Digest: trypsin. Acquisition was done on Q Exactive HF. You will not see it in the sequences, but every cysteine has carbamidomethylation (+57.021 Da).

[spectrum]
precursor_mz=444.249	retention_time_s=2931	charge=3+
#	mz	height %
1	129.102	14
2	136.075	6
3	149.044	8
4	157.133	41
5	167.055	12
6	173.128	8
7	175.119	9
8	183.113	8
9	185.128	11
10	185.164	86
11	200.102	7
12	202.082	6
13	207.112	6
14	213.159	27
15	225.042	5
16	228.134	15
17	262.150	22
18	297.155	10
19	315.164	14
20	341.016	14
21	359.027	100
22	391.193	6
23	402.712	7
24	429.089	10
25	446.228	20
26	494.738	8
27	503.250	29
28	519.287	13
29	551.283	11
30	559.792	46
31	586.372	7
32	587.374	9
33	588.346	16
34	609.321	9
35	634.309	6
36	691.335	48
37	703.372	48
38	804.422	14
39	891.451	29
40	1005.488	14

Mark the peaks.
ion	m/z
y1	175.119
a2	185.164
internal NS	202.082
b2	213.159
internal LN	228.134
y2	262.150
internal LNS-H2O	297.155
internal LNS	315.164
y3	391.193
y7++	402.712
y8++	446.228
y9-NH3++	494.738
y9++	503.250
y4	519.287
y10-NH3++	551.283
y10++	559.792
y11++	609.321
y5	634.309
y6	691.335
y7	804.422
y8	891.451
y9	1005.488

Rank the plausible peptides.
* LVLNSLGDKESR: confident

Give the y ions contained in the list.
y1, y2, y3, y4, y5, y6, y7, y8, y9, y10 and y11.